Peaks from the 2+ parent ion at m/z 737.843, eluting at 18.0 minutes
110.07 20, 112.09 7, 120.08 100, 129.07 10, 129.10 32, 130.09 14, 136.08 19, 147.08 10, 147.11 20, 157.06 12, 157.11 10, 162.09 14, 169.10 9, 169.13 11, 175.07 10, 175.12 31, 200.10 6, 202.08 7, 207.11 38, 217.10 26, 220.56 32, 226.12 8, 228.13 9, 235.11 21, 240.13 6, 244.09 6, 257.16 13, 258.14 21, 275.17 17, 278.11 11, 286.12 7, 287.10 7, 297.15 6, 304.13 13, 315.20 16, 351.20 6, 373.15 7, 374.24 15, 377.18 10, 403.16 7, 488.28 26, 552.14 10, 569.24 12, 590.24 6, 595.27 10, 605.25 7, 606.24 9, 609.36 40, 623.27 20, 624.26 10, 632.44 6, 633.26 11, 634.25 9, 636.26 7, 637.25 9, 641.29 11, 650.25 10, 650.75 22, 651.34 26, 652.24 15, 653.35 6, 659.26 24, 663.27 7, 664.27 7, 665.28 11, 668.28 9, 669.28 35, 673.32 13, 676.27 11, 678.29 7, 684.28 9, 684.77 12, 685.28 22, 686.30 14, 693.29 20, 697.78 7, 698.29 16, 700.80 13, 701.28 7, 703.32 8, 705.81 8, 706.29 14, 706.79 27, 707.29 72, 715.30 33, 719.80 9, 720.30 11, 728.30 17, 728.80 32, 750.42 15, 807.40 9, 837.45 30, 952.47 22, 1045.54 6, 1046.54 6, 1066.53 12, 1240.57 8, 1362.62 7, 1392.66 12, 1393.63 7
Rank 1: FSSSNN[Deamidated]SVYNVQK (0.95)
Modifications: deamidation on N6; Elemental formula: C63H95N17O24; Calculated mass: 1473.6736 Da; Intensity explained: 33%; Bonds covered: 10 of 12; Taxon: Plasmodium falciparum
Fragment ions: 120.08 [immonium F], 207.11 [a2], 129.10 [y1-H2O], 837.45 [y7], 217.10 [b2-H2O], 488.28 [y4], 651.34 [y5], 952.47 [y8], 258.14 [y2-NH3], 235.11 [b2], 147.11 [y1], 136.08 [immonium Y], 275.17 [y2], 374.24 [y3], 750.42 [y6], 130.09 [y1-NH3], 304.13 [b3-H2O], 257.16 [y2-H2O], 1066.53 [y9], 377.18 [int VYN], 1240.57 [y11]

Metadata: Sample source (organism): Plasmodium falciparum 3D7. Proteolysis was carried out with trypsin. These are HCD spectra acquired on Q Exactive HF.